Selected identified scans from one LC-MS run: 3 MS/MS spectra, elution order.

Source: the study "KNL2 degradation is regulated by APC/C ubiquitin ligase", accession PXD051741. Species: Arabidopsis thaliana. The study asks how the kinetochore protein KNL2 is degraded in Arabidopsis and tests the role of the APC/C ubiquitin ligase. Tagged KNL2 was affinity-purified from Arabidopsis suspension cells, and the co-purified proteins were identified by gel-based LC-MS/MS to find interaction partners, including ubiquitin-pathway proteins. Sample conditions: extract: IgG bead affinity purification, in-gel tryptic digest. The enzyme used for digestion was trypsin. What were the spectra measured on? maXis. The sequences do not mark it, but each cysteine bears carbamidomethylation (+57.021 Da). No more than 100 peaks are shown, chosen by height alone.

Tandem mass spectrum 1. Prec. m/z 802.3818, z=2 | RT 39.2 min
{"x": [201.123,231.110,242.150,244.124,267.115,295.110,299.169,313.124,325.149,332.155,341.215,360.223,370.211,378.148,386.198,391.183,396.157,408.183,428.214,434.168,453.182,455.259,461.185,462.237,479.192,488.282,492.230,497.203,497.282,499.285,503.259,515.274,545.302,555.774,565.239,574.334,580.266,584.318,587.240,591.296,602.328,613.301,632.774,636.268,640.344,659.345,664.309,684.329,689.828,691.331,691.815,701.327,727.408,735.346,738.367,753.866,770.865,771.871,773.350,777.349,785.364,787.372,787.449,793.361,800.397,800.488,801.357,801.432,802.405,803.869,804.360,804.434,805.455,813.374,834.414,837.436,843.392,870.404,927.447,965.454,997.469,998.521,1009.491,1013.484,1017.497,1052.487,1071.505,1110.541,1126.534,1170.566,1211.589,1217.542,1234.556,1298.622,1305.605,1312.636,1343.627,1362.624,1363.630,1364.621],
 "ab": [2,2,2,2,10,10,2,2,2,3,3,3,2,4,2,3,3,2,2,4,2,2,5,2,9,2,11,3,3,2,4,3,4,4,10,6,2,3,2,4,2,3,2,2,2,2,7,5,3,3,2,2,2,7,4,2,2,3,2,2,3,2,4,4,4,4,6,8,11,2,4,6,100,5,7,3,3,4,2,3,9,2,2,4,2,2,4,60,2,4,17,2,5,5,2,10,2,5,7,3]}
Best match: LQGAYSM[+15.9949]VFVTEDK (prob. 90%)
Elemental formula: C71H110N16O24S
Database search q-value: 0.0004
Matched peaks:
* 242.150 = b2
* 299.169 = b3
* 370.211 = b4
* 391.183 = y3
* 492.230 = y4
* 591.296 = y5
* 738.367 = y6
* 802.405 = b8-CH4SO
* 837.436 = y7
* 1013.484 = b9
* 1071.505 = y9
* 1170.566 = y10-CH4SO
* 1217.542 = y10-NH3
* 1234.556 = y10
* 1298.622 = y12-CH4SO
* 1305.605 = y11
* 1362.624 = y12
* 1363.630 = y12 13C
Probable co-eluting peptide: FGSDAQYVAVGSMDR, 2+, precursor 801.86. Ions: y5 565.239, y6 664.309, y7 735.346, y8 834.414

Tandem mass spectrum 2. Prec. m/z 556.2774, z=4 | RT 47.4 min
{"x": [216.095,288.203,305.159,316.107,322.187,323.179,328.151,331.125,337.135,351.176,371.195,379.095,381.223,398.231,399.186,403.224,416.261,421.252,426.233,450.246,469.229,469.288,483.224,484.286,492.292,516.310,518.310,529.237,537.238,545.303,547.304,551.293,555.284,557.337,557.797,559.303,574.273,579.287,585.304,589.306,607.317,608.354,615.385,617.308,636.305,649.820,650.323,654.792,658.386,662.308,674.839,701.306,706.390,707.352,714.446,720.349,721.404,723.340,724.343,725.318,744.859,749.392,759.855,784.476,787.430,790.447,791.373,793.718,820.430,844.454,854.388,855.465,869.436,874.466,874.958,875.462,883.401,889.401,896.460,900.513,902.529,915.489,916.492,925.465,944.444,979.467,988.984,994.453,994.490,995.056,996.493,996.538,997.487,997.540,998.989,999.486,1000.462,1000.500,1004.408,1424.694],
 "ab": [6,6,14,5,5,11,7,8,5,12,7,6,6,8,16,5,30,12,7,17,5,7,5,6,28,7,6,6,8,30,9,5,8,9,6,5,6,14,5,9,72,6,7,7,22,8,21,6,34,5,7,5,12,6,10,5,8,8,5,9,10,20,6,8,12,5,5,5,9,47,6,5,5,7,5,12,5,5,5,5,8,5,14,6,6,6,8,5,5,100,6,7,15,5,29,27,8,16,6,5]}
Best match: ILSQDKEHFAEM[+15.9949]AVDAVFR (prob. 99%)
Elemental formula: C98H152N26O31S
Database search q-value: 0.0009
Protein match: T-complex protein 1 subunit beta (CCT2, Q940P8)
Position in protein: 166-184
Matched peaks:
* 305.159 = y2-NH3
* 322.187 = y2
* 421.252 = y3
* 492.292 = y4
* 585.304 = b10 2+
* 589.306 = y5-H2O
* 607.317 = y5
* 636.305 = y11 2+
* 649.820 = b11 2+
* 706.390 = y6
* 723.340 = b12 2+

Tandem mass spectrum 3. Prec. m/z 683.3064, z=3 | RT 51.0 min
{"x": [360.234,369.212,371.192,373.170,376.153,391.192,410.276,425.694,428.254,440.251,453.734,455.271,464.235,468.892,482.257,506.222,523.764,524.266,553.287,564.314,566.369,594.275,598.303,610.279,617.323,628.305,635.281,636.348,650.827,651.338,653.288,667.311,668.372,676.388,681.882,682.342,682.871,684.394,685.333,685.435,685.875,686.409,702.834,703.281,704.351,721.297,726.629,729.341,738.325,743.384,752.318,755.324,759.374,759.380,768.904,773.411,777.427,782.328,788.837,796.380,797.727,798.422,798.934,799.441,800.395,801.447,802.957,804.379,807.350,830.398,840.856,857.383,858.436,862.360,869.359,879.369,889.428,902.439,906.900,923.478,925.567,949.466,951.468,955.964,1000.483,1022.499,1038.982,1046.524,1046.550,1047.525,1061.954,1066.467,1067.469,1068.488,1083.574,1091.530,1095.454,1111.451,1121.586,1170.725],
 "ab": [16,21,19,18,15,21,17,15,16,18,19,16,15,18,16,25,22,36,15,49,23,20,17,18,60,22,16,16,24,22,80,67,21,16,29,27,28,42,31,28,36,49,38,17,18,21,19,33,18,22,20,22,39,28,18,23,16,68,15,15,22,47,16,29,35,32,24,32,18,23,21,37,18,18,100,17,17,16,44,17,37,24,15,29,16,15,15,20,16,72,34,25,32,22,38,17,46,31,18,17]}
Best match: KFPMFADNDLSEFDESR (prob. 90%)
Elemental formula: C90H130N22O31S
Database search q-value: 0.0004
Matched peaks:
* 391.192 = y3
* 506.222 = y4
* 635.281 = y5-H2O
* 651.338 = b5
* 653.288 = y5
* 704.351 = b6-H2O
* 782.328 = y6
* 869.359 = y7
* 1066.467 = b9
* 1067.469 = b9 13C